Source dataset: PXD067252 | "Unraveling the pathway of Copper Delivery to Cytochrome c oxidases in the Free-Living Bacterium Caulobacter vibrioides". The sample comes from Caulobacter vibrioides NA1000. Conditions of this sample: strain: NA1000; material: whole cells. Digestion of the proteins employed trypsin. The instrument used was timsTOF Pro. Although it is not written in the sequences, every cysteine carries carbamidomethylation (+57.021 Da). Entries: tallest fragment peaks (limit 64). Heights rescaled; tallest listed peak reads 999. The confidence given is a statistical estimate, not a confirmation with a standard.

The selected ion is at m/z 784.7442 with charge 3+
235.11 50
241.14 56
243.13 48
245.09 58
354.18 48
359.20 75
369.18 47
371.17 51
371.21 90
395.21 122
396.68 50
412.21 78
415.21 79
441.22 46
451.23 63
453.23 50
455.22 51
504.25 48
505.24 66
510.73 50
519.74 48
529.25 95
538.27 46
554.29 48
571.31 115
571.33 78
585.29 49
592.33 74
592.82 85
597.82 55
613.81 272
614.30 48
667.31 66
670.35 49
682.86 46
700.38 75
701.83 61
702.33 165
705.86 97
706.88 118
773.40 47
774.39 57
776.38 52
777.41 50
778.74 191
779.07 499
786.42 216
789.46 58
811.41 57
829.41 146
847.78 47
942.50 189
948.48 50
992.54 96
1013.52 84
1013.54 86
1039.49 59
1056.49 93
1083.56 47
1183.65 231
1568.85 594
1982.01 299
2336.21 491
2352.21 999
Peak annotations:
ion	m/z
y5	571.33
y6	700.38
y7	829.41
y7^2+	415.21
y8	942.50
y9	1013.54
y11	1183.65
y11^2+	592.33
y19	1982.01
b4	371.21
b11	1056.49
b12^2+	585.29
b13^2+	613.81
b14^2+	670.35
b15^2+	705.86
b19^2+	948.48
y5-NH3	554.29
y7-H2O	811.41
b4-NH3	354.18
b5-NH3	451.23
b10-H2O^2+	455.22
b11-NH3	1039.49
b11-H2O^2+	519.74
p-H2O^3+	778.74
p-NH3^3+	779.07
p	2352.21
y11^2+ isotope	592.82
Peptide matches:
  QGGKPGDSSIEIGLAIEENGKPR | 80%
  QGGKPGDSTVEIGLAIEENGKPR | 10%
Different peptides fit this precursor.
Neutral mass: 2351.211 Da